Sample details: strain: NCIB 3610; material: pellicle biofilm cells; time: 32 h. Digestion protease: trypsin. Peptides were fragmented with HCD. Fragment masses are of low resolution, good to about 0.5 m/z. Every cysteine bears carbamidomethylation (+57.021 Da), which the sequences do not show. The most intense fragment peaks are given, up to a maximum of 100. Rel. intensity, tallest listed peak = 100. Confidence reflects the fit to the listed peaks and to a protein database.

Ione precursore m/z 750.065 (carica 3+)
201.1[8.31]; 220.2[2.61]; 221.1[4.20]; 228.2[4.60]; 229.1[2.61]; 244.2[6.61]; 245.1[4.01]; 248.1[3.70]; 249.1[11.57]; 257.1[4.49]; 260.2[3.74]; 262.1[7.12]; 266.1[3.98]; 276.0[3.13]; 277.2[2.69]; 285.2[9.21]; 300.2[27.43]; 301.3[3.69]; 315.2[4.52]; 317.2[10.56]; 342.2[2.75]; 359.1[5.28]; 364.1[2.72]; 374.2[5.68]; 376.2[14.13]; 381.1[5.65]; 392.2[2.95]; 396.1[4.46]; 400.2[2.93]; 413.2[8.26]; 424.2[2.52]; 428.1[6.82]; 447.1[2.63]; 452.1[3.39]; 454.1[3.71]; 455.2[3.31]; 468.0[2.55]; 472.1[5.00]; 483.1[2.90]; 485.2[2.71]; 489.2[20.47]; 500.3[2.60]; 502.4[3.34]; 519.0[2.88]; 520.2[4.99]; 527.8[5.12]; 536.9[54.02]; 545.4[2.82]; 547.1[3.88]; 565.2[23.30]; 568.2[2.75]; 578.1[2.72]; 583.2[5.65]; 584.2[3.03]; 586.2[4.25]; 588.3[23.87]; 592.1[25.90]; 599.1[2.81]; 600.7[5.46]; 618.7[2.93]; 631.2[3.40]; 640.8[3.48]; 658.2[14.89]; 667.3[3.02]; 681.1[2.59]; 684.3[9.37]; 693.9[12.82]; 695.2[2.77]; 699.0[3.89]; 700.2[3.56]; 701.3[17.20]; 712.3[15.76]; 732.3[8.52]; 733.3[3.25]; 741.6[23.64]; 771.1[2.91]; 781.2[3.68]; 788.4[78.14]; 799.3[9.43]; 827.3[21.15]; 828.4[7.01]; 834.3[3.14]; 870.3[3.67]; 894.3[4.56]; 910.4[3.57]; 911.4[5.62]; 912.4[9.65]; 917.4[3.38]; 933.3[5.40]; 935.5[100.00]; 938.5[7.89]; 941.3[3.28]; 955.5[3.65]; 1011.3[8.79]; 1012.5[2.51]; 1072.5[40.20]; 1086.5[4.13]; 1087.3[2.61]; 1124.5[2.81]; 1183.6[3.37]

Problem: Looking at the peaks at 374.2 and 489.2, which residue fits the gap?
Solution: A residue mass of 115.0, that of aspartate (D), matches the observed gap of 115.0.

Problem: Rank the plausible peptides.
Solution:
1. ALVDHQVAVVGM(+15.99)AAAVNPDAGVK (confidence 0.98)

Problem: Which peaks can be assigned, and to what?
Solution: y4 = 374.2, y5 = 489.2, y8 = 799.3, y14^2 = 658.2, b8 = 834.3, y3-18 = 285.2